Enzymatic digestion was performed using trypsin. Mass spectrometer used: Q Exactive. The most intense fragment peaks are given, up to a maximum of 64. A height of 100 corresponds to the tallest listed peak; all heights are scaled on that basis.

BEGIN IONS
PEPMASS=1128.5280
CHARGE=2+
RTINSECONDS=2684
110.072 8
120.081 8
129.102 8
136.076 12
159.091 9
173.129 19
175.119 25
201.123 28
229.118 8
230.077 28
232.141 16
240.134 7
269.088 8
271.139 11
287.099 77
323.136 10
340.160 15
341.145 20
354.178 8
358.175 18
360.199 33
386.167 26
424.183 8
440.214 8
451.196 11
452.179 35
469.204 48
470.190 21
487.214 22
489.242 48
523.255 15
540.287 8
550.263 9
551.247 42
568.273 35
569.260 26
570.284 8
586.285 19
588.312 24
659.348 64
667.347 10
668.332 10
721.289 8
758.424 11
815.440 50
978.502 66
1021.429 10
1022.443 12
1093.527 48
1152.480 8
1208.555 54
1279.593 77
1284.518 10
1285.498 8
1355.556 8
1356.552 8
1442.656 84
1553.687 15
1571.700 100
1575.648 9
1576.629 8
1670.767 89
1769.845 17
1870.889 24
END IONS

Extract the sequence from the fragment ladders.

Precursor at m/z 1128.5280 and 2+, hence neutral mass 2255.041 Da.

y ladder as read from the C-terminus, with water plus a proton (19.018) as the base:
y1 175.119: +156.101 = R
y2 232.141: +57.022 = G
y3 360.199: +128.058 = Q
y4 489.242: +129.043 = E
y5 588.312: +99.070 = V
y6 659.348: +71.036 = A
y ion 815.440: +156.092 = a gap that fits R, or G + V (order open)
y ion 978.502: +163.062 = Y
y ion 1093.527: +115.025 = D
y ion 1208.555: +115.028 = D
y ion 1279.593: +71.038 = A
y ion 1442.656: +163.063 = Y
y ion 1571.700: +129.044 = E
y ion 1670.767: +99.067 = V
y ion 1769.845: +99.078 = V
y ion 1870.889: +101.044 = T
The gap from the last y ion to the whole peptide (MH+) is 385.16, which corresponds to an unresolved gap

Beginning at a proton (1.007), read the b ions from the N-terminus:
b2 230.077: +229.070 = a gap that fits D + N (order open)
b3 287.099: +57.022 = G
b4 386.167: +99.068 = V
b5 487.214: +101.047 = T
b6 586.285: +99.071 = V

Partial sequence: [229.070 Da]GVTVVEYADDY[156.092 Da]AVEQGR.

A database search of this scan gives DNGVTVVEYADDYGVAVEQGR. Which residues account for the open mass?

229.070: DN, 229.070 by calculation
156.092: GV, 156.090 by calculation
Calculated mass 2255.034 Da; observed 2255.041 Da.

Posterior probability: 99%
Fragment matches: 136.08: imm Y, 173.13: VT-CO internal, 175.12: y1, 201.12: VT internal, 229.12: VE internal, 230.08: b2, 232.14: y2, 269.09: b3-H2O, 271.14: NGV internal, 287.10: b3, 358.18: a4, 360.20: y3, 386.17: b4, 469.20: b5-H2O, 470.19: b5-NH3, 487.21: b5, 489.24: y4, 568.27: b6-H2O, 569.26: b6-NH3, 586.29: b6, 588.31: y5, 659.35: y6, 667.35: b7-H2O, 668.33: b7-NH3, 815.44: y8, 978.50: y9, 1093.53: y10, 1208.56: y11, 1279.59: y12, 1442.66: y13, 1553.69: y14-H2O, 1571.70: y14, 1670.77: y15, 1769.85: y16, 1870.89: y17